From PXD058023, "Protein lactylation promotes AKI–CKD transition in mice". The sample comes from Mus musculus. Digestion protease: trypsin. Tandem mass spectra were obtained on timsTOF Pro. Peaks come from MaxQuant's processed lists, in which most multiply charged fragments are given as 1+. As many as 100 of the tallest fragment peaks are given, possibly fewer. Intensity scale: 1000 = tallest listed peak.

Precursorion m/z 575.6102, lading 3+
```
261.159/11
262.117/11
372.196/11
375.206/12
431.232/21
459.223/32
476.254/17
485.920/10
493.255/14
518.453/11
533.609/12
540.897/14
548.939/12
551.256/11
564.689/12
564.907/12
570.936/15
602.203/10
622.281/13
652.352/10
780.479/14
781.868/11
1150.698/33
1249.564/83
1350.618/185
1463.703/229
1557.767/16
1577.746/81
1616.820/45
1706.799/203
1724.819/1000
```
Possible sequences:
* FNLTYVSHDGDDK[+86.0368]K	35%
Explained peaks:
mz,ion
262.117,b2
375.206,b3
459.223,b4-NH3
476.254,b4
622.281,b5-NH3
1249.564,b11
1350.618,y11
1463.703,y12
1577.746,y13
1724.819,prec